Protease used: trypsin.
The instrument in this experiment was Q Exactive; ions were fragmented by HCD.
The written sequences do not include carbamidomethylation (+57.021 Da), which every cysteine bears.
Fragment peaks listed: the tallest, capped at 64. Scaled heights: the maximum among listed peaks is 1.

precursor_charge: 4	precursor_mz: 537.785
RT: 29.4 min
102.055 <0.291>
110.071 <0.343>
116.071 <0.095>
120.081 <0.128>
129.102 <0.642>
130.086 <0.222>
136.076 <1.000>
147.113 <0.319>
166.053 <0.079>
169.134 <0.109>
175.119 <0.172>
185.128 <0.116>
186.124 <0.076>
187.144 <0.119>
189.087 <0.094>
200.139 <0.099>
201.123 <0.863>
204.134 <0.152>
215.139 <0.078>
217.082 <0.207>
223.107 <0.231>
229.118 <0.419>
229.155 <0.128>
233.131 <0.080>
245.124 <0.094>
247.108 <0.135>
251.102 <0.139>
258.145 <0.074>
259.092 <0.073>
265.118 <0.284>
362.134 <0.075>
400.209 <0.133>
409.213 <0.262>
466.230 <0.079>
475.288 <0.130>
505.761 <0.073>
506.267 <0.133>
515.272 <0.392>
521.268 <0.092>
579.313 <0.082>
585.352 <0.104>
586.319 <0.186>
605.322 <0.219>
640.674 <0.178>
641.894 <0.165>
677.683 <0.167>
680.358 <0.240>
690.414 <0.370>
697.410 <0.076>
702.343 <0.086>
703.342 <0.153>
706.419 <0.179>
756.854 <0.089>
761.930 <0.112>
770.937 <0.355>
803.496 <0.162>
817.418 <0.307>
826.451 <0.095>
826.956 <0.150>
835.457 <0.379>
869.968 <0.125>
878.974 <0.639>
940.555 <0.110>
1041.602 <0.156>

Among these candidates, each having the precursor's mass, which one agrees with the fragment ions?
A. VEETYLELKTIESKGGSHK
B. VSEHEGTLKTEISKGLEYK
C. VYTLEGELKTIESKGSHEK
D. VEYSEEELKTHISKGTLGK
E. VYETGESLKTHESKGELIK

Answer: D

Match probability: 99%
Fragment matches: 102.055 -> imm E | 110.071 -> imm H | 129.102 -> y1-H2O | 130.086 -> y1-NH3 | 136.076 -> imm Y | 147.113 -> y1 | 186.124 -> y2-H2O | 187.144 -> TL-CO internal | 189.087 -> SE-CO internal | 201.123 -> a2 | 204.134 -> y2 | 215.139 -> TL internal | 217.082 -> SE internal | 223.107 -> YS-CO internal | 229.118 -> b2 | 251.102 -> YS internal | 259.092 -> EE internal | 475.288 -> y5 | 585.352 -> y11++ | 586.319 -> y16+++ | 640.674 -> y17+++ | 641.894 -> y12++ | 690.414 -> y7 | 697.410 -> y13-H2O++ | 706.419 -> y13++ | 761.930 -> y14-H2O++ | 770.937 -> y14++ | 803.496 -> y8 | 826.451 -> y15-H2O++ | 826.956 -> y15-H2O++ 13C | 835.457 -> y15++ | 869.968 -> y16-H2O++ | 878.974 -> y16++ | 940.555 -> y9 | 1041.602 -> y10